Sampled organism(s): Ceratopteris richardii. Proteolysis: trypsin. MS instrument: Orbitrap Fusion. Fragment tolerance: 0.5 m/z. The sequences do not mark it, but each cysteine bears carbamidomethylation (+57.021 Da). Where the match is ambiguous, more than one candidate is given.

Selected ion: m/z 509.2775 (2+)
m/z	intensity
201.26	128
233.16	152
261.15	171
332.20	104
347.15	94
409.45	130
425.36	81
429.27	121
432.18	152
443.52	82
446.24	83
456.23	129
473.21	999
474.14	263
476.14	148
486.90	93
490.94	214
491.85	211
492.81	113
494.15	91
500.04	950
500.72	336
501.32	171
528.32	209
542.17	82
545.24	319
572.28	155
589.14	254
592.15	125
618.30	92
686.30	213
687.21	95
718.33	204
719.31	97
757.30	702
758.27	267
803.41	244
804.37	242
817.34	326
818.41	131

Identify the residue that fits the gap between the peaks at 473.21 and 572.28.
Peak-to-peak difference 99.07; matches valine (V), residue mass 99.07.

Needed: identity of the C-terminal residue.
It is arginine (R).

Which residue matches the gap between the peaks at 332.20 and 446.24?
The step is 114.04; asparagine (N) has residue mass 114.04 and matches it.

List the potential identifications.
IFANVPNSR
Reliability: 0.99

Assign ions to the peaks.
y4: 473.21
y5 +V: 572.28
y6 +N: 686.30
y7 +A: 757.30
b2 +IF: 261.15
b3 +A: 332.20
b4 +N: 446.24
b5 +V: 545.24
b4-NH3: 429.27
b5-NH3: 528.32
a2: 233.16
precursor-H2O++: 500.04
y4 isotope: 474.14
y6 isotope: 687.21
y7 isotope: 758.27

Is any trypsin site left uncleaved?
Zero missed sites.

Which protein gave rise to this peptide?
Pyrrolo-quinoline quinone repeat domain-containing protein (KP509_09G015400, A0A8T2U0H1), residues 457 to 465.